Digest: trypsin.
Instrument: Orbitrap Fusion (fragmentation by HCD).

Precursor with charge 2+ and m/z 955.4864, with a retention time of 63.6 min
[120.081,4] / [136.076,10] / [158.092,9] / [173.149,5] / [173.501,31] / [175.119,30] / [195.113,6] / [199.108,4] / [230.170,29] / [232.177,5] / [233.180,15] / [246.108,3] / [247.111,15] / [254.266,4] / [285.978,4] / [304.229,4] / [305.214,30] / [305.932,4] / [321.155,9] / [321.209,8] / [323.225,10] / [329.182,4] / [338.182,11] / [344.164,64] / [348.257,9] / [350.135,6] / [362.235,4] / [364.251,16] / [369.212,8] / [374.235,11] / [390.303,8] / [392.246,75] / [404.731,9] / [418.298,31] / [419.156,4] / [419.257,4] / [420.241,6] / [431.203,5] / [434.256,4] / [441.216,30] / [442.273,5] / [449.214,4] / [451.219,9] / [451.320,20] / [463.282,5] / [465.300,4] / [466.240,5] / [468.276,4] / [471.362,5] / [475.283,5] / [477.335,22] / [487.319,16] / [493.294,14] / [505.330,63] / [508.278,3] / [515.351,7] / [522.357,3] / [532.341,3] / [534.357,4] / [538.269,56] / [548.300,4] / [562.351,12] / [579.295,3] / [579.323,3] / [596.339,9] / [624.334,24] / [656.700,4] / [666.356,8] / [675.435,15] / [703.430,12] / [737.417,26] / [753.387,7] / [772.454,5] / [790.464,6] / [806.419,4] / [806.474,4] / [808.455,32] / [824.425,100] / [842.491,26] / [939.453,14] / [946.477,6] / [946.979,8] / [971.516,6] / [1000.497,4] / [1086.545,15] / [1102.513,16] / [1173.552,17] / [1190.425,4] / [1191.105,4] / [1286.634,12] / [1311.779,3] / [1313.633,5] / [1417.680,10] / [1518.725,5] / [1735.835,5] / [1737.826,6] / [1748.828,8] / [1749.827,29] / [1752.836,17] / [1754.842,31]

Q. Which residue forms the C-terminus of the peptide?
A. Arginine (R).

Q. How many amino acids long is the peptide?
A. Its length is 14 residues.

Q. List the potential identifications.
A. [TMTpro]-STMLAYDASSIQYR 0.99

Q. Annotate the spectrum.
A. 136.076: imm Y; 158.092: y1-NH3; 175.119: y1; 246.108: int ASS; 305.214: tag ion; 321.155: y2-NH3; 329.182: int SIQ; 338.182: y2; 350.135: int AYD; 364.251: a1; 392.246: b1; 449.214: y3-NH3; 465.300: a2; 466.240: y3; 475.283: b2-H2O; 493.294: b2; 579.323: y4; 596.339: a3; 624.334: b3; 666.356: y5; 737.417: b4; 753.387: y6; 806.419: y7-H2O; 808.455: b5; 824.425: y7; 939.453: y8; 946.477: prec-H2O++; 946.979: prec-NH3++; 971.516: b6; 1086.545: b7; 1102.513: y9; 1173.552: y10; 1286.634: y11; 1313.633: b10-H2O; 1417.680: y12; 1518.725: y13

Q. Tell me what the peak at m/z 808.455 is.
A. m/z 808.455 represents b5, namely the first 5 residues (STMLA), charge 1+.